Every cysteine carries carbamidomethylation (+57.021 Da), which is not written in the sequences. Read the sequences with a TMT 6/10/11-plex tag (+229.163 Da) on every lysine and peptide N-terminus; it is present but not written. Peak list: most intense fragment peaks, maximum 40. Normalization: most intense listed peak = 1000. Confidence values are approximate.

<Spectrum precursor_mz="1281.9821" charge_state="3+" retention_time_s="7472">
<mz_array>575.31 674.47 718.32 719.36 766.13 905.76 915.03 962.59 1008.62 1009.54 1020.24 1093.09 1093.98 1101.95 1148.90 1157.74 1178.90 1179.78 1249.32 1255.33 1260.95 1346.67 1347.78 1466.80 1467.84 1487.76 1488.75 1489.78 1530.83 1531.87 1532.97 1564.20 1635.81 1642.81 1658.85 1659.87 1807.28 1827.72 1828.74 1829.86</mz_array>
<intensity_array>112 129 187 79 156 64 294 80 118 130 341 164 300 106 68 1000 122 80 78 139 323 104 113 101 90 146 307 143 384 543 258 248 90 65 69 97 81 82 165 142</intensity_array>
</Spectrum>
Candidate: FILDGWHEMEPENPLFQPSPSM(ox)NNLVAQK at M+1
Reliability: leaning
Runners-up: FILDGWHEMEPEN(deam)PLFQPSPSM(ox)NNLVAQK, doubtful
Identified fragments for the first candidate: 575.31 (y3); 674.47 (y4); 1346.67 (y10); 1530.83 (y12); 766.13 (y12 2+); 1658.85 (y13); 1008.62 (y16 2+); 1178.90 (y19 2+); 718.32 (b4); 1487.76 (b10); 1093.09 (b16 2+); 1249.32 (b19 2+); 719.36 (b4 13C)

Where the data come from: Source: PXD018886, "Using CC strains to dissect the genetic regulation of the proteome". Organism of origin: Mus musculus. Sample conditions: material: liver; strain: Collaborative Cross inbred strains (mixed); mixed: 10 Collaborative Cross mice of both sexes plus pooled reference channel. The digesting enzyme was trypsin. The instrument was Orbitrap Fusion Lumos, and the fragmentation method was CID. Expect fragment mass errors of up to 0.5 m/z.